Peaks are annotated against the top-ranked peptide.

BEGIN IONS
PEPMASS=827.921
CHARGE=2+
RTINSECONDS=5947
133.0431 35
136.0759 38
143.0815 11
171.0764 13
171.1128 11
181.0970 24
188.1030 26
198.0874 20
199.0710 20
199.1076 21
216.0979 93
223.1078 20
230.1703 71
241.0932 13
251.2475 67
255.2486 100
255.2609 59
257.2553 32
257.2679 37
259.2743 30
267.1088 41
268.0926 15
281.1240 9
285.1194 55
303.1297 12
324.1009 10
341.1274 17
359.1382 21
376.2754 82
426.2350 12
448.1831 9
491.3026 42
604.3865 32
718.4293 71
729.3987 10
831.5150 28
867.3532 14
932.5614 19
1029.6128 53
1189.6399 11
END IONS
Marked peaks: 376.2754 is y1 +K(tmt); 491.3026 is y2 +D; 604.3865 is y3 +L; 718.4293 is y4 +N; 831.5150 is y5 +I; 932.5614 is y6 +T; 1029.6128 is y7 +P; 1189.6399 is y8 +C(cam); 216.0979 is b2 +NT; 303.1297 is b3 +S; 198.0874 is b2-18; 199.0710 is b2-17; 285.1194 is b3-18; 448.1831 is b4-18; 188.1030 is a2; 171.1128 is int(PT-28); 181.0970 is int(PT-18); 199.1076 is int(PT); 324.1009 is int(YC(cam)); 341.1274 is int(C(cam)PT-18); 359.1382 is int(C(cam)PT); 426.2350 is int(PTIN); 133.0431 is Imm-C(cam); 136.0759 is Imm-Y; 230.1703 is cleaved tag
Ranked matches:
* NTSYC(cam)PTINLDK(tmt): 99%
Molecular formula: C68[13C]4H116N17[15N]O24S; Share of listed intensity explained: 64%; Backbone bonds with an ion: 10 of 11; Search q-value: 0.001; Protein's organism: Cyprinodon variegatus; Residues whose order the peaks leave open: N1-T2

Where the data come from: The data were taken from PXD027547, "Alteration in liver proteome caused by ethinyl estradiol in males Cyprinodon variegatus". The sample analysed here came from Cyprinodon variegatus. Sample details: run type: fraction series; material: liver; sex: male; TMT mix: 5 ethinyl estradiol 100 ng/L pools and 5 solvent control (DMSO) pools; time: 7 days exposure. Proteolysis: trypsin. Acquisition was done on LTQ Orbitrap Elite.